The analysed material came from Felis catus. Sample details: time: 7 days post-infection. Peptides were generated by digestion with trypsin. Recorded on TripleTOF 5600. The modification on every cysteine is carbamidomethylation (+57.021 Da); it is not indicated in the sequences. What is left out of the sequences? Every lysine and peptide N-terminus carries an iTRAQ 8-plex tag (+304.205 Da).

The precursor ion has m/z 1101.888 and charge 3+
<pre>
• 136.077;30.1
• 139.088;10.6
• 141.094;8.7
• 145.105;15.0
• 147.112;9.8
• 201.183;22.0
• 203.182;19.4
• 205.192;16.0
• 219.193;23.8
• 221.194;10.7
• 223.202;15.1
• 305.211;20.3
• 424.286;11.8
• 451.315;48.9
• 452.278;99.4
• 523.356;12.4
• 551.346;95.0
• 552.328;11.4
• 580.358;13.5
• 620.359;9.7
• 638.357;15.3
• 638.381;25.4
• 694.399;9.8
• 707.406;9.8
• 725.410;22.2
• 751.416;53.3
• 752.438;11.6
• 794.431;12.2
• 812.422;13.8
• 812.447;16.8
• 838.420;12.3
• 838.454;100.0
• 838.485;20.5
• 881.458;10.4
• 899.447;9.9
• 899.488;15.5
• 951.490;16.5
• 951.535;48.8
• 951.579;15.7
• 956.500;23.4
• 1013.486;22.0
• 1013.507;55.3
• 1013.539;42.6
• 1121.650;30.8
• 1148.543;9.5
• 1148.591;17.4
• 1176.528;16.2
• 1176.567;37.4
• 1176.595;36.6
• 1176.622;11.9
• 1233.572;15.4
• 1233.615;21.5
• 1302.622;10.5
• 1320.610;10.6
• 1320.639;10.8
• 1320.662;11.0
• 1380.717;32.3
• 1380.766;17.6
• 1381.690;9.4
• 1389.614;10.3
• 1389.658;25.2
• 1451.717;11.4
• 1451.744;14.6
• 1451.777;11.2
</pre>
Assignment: FVSSSSGGYGSSFAGGLAGSDGLLSGNEK
Confidence in the match: very high
Alternative assignments: nothing close
Modified residues: only the fixed ones
Theoretical neutral mass: 3302.6516 Da
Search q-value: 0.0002
Protein: IF rod domain-containing protein (KRT19, A0ABI7Z384)
Position in protein: 52-80
Organism: Felis catus
Order not shown by the fragments: S12-L17, G19-D21, G22-L23
Explained peaks: 136.077 imm(Y) | 305.211 whole tag | 424.286 a1 | 451.315 y1 | 452.278 b1 | 523.356 a2 | 551.346 b2 | 552.328 y8-H2O²⁺ | 580.358 y2 | 620.359 b3-H2O | 638.381 b3 | 694.399 y3 | 707.406 b4-H2O | 725.410 b4 | 751.416 y4 | 794.431 b5-H2O | 812.447 b5 | 838.454 y5 | 881.458 b6-H2O | 899.488 b6 | 951.535 y6 | 956.500 b7 | 1013.507 b8 | 1121.650 y8 | 1148.591 a9 | 1176.595 b9 | 1233.615 b10 | 1302.622 b11-H2O | 1320.639 b11 | 1380.717 y11 | 1389.658 b12-H2O | 1451.777 y12